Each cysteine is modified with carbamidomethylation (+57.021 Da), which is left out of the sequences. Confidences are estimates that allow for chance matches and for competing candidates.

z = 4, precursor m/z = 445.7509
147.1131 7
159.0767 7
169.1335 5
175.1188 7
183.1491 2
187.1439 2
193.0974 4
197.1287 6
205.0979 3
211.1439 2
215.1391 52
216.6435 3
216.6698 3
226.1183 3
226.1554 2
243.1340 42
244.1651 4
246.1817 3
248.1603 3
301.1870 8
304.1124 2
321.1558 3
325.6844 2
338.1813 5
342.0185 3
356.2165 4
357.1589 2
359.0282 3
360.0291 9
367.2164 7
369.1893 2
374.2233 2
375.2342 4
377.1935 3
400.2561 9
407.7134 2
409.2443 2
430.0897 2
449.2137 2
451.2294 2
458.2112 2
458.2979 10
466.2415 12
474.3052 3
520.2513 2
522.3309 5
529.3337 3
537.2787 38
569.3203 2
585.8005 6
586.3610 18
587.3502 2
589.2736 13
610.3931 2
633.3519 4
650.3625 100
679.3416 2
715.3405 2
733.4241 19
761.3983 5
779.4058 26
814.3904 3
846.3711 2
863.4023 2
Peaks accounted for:
| m/z | ion |
|---|---|
| 147.1131 | y1 |
| 226.1554 | y2-H2O |
| 244.1651 | y2 |
| 301.1870 | y3 |
| 400.2561 | y4 |
| 585.8005 | b10(2+) |
| 610.3931 | y6 |
| 715.3405 | b6 |
| 846.3711 | b7 |
Plausible peptides:
  LRNESDMKPVPIVGPK - 0.90
Molecular formula: C78H134N22O23S; Precursor mass error: +1.8 ppm; Share of listed intensity explained: 8%; Bond coverage: 7 of 15; Protein's organism: Bos taurus; Order not shown by the fragments: L1-D6, K8-V10, P11-I12

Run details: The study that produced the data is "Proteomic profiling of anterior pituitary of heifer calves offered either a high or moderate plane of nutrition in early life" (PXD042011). The sample is from Bos taurus. Sample details: material: anterior pituitary; treatment: high plane of nutrition; time: 21 weeks of age. Protease: trypsin. Spectra were recorded on Q Exactive HF using HCD fragmentation.